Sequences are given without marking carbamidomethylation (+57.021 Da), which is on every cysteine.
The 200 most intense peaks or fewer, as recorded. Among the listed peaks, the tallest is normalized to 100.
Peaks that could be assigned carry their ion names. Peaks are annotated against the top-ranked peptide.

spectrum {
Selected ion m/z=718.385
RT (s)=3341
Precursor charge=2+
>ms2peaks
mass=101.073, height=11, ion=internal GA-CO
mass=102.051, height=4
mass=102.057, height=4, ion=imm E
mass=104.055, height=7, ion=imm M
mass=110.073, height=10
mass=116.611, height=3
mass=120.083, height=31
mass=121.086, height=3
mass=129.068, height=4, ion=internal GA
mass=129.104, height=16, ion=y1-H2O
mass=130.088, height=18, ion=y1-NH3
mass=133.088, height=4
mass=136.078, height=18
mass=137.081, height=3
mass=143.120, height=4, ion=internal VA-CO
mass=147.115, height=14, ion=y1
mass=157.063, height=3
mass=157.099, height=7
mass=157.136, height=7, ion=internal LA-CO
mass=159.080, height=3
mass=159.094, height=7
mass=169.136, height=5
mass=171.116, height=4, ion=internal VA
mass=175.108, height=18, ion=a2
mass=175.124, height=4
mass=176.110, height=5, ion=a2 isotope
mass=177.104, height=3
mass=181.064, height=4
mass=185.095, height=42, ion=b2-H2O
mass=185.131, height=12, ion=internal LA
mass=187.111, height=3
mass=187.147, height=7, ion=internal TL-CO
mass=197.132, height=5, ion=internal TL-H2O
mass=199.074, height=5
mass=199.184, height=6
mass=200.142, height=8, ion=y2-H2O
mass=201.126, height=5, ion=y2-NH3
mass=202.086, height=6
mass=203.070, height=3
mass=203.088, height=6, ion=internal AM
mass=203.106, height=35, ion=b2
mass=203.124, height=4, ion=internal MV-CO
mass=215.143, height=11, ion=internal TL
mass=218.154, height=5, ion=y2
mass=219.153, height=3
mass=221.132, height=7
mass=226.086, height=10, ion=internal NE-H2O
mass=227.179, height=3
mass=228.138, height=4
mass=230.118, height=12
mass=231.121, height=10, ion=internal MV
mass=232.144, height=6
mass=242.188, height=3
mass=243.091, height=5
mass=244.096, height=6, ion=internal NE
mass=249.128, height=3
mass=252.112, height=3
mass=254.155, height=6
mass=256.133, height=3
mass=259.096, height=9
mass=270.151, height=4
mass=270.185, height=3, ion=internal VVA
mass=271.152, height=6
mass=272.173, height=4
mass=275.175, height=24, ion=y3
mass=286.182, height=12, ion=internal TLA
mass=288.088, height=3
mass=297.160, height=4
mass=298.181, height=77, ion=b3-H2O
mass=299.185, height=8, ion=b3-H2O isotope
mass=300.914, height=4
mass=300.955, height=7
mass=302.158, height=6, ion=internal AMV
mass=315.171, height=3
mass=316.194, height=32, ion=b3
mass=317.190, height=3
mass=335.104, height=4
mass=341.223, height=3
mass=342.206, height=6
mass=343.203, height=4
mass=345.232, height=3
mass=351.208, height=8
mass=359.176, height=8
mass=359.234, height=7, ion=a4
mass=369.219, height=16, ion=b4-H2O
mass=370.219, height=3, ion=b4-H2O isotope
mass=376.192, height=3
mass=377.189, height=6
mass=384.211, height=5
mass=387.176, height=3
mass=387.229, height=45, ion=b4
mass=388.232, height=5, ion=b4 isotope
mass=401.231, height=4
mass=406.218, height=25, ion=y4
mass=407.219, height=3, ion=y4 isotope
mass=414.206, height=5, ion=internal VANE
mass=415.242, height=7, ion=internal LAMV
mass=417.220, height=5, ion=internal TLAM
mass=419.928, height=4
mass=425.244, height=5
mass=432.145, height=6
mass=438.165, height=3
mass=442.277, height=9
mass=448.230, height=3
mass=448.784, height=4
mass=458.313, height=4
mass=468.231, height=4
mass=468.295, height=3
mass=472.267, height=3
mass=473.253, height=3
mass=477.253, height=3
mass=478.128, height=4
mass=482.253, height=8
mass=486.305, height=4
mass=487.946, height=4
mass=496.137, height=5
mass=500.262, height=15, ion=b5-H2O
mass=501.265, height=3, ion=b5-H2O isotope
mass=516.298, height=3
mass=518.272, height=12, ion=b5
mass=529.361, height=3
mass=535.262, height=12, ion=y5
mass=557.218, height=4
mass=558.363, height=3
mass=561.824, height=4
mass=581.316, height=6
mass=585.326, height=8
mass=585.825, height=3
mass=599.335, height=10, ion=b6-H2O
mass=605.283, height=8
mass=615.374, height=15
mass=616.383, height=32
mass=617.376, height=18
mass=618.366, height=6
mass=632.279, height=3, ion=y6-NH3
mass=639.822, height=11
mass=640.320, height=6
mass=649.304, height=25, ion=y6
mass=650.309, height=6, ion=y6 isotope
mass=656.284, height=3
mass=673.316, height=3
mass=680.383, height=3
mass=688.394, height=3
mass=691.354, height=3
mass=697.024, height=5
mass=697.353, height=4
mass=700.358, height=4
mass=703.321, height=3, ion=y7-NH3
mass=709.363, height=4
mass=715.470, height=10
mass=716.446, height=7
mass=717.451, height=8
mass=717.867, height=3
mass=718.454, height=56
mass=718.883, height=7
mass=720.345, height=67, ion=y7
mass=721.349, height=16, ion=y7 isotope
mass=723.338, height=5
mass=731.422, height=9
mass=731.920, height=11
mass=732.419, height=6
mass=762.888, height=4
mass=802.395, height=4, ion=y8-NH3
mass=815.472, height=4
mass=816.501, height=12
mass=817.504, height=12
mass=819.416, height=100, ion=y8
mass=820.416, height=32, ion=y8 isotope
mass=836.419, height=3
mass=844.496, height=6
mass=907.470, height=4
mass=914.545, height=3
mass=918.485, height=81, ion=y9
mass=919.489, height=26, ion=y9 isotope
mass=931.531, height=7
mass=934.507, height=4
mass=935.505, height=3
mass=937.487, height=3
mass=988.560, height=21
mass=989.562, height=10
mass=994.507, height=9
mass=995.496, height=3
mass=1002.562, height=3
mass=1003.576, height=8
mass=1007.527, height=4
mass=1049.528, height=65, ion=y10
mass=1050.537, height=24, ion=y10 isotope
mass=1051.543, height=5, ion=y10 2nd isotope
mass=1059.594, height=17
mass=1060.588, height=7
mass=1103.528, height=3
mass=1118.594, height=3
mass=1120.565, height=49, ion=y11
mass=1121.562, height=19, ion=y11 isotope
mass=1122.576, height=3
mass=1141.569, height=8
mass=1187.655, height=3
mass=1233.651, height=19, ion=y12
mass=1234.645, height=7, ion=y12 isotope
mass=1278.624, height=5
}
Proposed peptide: TTLAMVVANEMGAK
Confidence: fairly high, 90%
Other possibilities: none
Matched intensity: 58%; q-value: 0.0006; Order not shown by the fragments: none

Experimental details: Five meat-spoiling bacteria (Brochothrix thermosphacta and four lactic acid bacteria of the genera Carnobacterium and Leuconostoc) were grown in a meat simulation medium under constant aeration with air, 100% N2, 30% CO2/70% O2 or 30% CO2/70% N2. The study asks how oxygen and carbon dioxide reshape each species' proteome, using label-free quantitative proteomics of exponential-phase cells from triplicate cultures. Experimental condition: material: bacterial cells; medium: meat simulation medium; time: exponential growth phase. Cleaved with trypsin. Measured on Q Exactive HF-X (HCD).